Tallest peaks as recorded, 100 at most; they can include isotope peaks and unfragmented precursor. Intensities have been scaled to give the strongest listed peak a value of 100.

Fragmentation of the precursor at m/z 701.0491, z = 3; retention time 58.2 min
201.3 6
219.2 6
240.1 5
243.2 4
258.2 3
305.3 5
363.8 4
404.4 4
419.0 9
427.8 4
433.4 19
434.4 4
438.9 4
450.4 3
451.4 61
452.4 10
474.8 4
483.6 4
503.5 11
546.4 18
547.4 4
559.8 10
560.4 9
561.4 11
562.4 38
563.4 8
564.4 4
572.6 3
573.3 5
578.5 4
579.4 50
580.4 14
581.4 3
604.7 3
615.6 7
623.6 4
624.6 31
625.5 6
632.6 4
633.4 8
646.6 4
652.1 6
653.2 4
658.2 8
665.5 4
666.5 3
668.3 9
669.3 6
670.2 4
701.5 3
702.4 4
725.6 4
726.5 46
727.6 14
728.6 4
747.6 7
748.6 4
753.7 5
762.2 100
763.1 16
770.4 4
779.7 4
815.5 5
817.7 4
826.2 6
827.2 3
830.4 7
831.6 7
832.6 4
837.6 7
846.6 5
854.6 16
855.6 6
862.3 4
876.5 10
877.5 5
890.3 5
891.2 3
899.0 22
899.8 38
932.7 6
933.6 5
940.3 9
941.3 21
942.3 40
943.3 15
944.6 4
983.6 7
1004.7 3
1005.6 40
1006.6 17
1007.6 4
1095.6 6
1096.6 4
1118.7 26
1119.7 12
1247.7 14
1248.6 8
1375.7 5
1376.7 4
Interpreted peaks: 762.2 [b10(2+)], 451.4 [y1], 579.4 [y2], 726.5 [y3], 1005.6 [b6], 562.4 [y2-NH3], 624.6 [b8(2+)], 1118.7 [b7], 433.4 [b1], 546.4 [b2], 1006.6 [b6 isotope], 854.6 [y4], 727.6 [y3 isotope], 1247.7 [b8], 580.4 [y2 isotope], 1119.7 [b7 isotope], 503.5 [b6(2+)], 561.4 [y2-H2O], 876.5 [b5], 559.8 [b7(2+)], 452.4 [y1 isotope], 633.4 [b3], 563.4 [y2-NH3 isotope], 1248.6 [b8 isotope], 983.6 [y5], 747.6 [b4], 855.6 [y4 isotope], 1375.7 [b9], 877.5 [b5 isotope], 363.8 [y3(2+)], 547.4 [b2 isotope], 1376.7 [b9 isotope], 748.6 [b4 isotope]
Top candidate: (itraq8)-QLSNEELEQFQK(itraq8) - confident, 99%
Modified residues: an iTRAQ 8-plex tag on the N-terminus and an iTRAQ 8-plex tag on K12
Elemental formula: C78[13C]14H149N23[15N]2O30
Calculated monoisotopic mass: 2100.1313 Da
Error: -2.8 ppm
Backbone bonds with an ion: 11 of 11
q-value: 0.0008
Protein: Isoleucine--tRNA ligase, cytoplasmic (Iars1, F1LS86)
Location: 918-929
Residues the ladder does not order: none

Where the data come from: Species sampled: Rattus rattus. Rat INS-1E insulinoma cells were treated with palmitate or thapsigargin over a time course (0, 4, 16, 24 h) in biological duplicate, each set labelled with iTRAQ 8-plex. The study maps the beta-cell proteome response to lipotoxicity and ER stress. Peptides were produced with trypsin as the protease. Instrument used: LTQ Orbitrap Velos. Fragmentation used: CID. Fragment masses are of low resolution, good to about 0.5 m/z.